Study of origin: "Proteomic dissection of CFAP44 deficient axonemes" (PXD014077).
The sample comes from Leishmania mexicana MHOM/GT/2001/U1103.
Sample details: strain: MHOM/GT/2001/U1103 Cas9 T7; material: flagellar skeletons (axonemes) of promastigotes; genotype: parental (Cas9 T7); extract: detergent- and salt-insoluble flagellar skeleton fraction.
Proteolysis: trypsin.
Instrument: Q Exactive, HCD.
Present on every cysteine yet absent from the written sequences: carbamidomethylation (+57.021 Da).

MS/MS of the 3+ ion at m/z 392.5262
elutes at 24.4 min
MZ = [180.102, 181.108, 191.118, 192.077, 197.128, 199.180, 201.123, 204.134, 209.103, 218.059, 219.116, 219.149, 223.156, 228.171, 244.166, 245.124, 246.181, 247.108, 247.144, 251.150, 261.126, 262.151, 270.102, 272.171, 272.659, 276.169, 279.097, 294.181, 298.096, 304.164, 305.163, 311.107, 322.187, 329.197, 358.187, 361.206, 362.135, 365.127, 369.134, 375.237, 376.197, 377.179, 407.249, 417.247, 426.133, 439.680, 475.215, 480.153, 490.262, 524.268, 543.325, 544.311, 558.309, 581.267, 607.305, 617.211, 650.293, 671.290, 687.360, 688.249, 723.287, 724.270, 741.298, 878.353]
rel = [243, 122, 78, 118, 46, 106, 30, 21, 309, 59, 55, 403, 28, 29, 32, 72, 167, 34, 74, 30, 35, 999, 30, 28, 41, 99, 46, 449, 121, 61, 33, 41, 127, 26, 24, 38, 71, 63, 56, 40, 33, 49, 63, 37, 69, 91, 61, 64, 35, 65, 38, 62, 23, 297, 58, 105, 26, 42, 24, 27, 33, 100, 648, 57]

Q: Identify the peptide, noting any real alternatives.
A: ILAHCGFDSR - almost certain, 99%

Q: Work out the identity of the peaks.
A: 199.180 [a2] | 245.124 [y2-NH3] | 262.151 [y2] | 322.187 [internal LAH] | 365.127 [internal CGF] | 369.134 [internal AHC] | 377.179 [y3] | 439.680 [y7++] | 480.153 [internal CGFD] | 581.267 [y5] | 723.287 [y6-H2O] | 724.270 [y6-NH3] | 741.298 [y6] | 878.353 [y7]

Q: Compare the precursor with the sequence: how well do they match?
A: Expected m/z 392.5257; deviation +1.2 ppm.